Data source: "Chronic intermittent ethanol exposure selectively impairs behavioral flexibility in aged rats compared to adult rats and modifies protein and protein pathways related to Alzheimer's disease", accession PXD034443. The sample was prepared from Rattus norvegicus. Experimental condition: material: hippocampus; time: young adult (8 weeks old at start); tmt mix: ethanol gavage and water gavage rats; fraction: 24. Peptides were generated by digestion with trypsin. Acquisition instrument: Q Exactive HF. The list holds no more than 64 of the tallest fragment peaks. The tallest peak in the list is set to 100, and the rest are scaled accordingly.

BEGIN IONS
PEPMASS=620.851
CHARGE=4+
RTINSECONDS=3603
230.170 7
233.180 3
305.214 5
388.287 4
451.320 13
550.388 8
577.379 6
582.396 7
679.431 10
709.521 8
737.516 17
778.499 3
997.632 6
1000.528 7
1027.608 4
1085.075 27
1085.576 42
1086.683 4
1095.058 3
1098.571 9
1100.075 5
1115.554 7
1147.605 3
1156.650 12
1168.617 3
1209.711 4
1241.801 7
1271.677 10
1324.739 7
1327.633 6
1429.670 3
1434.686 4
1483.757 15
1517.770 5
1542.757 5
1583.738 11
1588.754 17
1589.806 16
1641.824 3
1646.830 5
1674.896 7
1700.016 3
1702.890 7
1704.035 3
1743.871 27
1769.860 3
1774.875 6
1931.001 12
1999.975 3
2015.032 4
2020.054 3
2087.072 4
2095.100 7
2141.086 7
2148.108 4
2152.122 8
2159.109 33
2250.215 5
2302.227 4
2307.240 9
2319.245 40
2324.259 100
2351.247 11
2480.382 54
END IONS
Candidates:
- [+304.2071]-K[+304.2071]PYPDDENLVEVK[+304.2071] with a sodium ion in place of a proton (+21.982 Da); the site is not settled 0.90
Measured neutral mass: 2479.375 Da
Labelled peaks:
tag ion: 305.214
y(1): 451.320
y(2): 550.388
y(3): 679.431
a(1): 709.521
b(1): 737.516
y(4): 778.499
b(3): 997.632
y(7): 1156.650
b(5): 1209.711
y(8): 1271.677
b(6): 1324.739
y(10): 1483.757
b(8): 1589.806
y(11): 1646.830
a(9): 1674.896
b(9): 1702.890
y(12): 1743.871
b(11): 1931.001
p: 2480.382